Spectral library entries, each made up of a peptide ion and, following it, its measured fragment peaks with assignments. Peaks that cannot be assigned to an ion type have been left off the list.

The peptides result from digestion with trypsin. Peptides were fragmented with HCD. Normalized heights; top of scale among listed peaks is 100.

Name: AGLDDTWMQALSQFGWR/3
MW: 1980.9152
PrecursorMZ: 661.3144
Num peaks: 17
101.071 78 a2
104.053 37 M immonium
120.081 100 F immonium
158.093 13 y1-NH3
159.092 55 W immonium
175.119 73 y1
286.139 13 internal-GLD
313.187 38 internal-QAL
418.221 23 y3
444.229 10 internal-MQAL
565.292 22 y4
693.347 19 y5
759.328 11 b7
780.380 70 y6
893.464 27 y7
964.497 26 y8
1092.563 15 y9
Estimated confidence: very strong, 99%

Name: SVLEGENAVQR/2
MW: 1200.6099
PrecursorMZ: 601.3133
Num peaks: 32
102.055 3 E immonium
158.092 2 y1-NH3
159.113 86 a2
175.119 11 y1
185.165 2 internal-VL-CO
187.073 2 internal-EG
187.108 52 b2
213.161 3 internal-VL
215.139 18 internal-LE-CO
243.134 19 internal-LE
282.183 3 b3-H2O
286.152 5 y2-NH3
300.156 2 internal-LEG
300.191 11 b3
303.178 9 y2
372.151 3 internal-GENA
385.217 2 y3-NH3
402.246 7 y3
429.234 2 b4
473.285 7 y4
508.265 2 y9++
570.300 3 y5-NH3
587.327 18 y5
716.369 10 y6
755.385 3 y7-H2O
756.364 4 y7-NH3
773.391 100 y7
884.422 10 y8-H2O
885.405 3 y8-NH3
902.433 75 y8
998.491 2 y9-NH3
1015.518 56 y9
Estimated confidence: very strong, 99%

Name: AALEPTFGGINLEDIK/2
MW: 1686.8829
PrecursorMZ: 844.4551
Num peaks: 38
102.055 5 E immonium
115.087 11 a2
120.081 14 F immonium
129.102 11 y1-H2O
130.086 5 y1-NH3
143.082 20 b2
147.113 13 y1
157.133 5 internal-AL-CO
171.113 16 internal-GI
181.098 8 internal-PT-H2O
185.128 6 internal-AL
199.108 18 internal-PT
215.139 9 internal-LE-CO
227.103 4 internal-EP
228.135 4 internal-IN
243.134 32 internal-LE
256.166 51 b3
260.197 15 y2
314.172 7 internal-ALE
357.214 11 y3-H2O
375.225 8 y3
385.209 12 b4
460.219 3 internal-PTFGG
472.204 6 internal-NLED
504.268 8 y4
573.304 7 internal-PTFGGI
617.351 8 y5
652.349 28 y12++
731.394 22 y6
901.499 16 y8
958.521 50 y9
1105.589 47 y10
1206.638 26 y11
1285.682 9 y12-H2O
1286.652 4 y12-NH3
1303.690 100 y12
1414.721 7 y13-H2O
1432.725 4 y13
Estimated confidence: strong, 90%

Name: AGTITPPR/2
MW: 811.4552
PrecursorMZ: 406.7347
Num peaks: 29
101.071 4 a2
129.066 6 b2
159.077 4 internal-GT
171.113 2 internal-TP-CO
175.119 23 y1
187.144 30 internal-TI-CO
197.129 5 internal-TI-H2O
199.108 6 internal-TP
202.119 3 a3
212.103 12 b3-H2O
215.139 11 internal-TI
230.114 17 b3
255.147 4 y2-NH3
272.173 9 y2
283.176 3 y5-H2O++
325.188 4 b4-H2O
333.701 15 y6-H2O++
351.215 4 y3-H2O
352.199 9 y3-NH3
362.211 11 y7-H2O++
369.225 64 y3
452.262 3 y4-H2O
453.246 2 y4-NH3
470.272 100 y4
565.348 3 y5-H2O
583.356 27 y5
684.405 6 y6
723.415 3 y7-H2O
741.426 6 y7
Estimated confidence: very strong, 99%

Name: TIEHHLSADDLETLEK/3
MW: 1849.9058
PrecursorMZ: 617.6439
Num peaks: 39
102.055 11 E immonium
110.071 32 H immonium
129.102 15 y1-H2O
130.086 12 y1-NH3
147.113 20 y1
173.129 14 internal-LS-CO
187.144 100 a2
201.124 9 internal-LS
215.139 16 b2
223.156 5 internal-HL-CO
229.119 4 internal-DL
243.134 5 internal-IE
251.150 6 internal-HL
258.145 10 y2-H2O
267.109 10 internal-EH
275.125 4 internal-HH
276.156 10 y2
344.183 4 b3
386.157 7 internal-EHH-H2O
389.240 5 y3
400.707 4 b7-H2O++
404.168 9 internal-EHH
409.712 5 b7++
481.241 5 b4
490.289 13 y4
517.252 6 y9++
560.257 15 b10++
619.334 9 y5
685.844 8 y12++
732.417 7 y6
754.375 6 y13++
809.891 5 y14-H2O++
847.441 7 y7
962.469 7 y8
1033.506 7 y9
1119.509 7 b10
1120.536 18 y10
1233.620 9 y11
1370.680 4 y12
Estimated confidence: very strong, 99%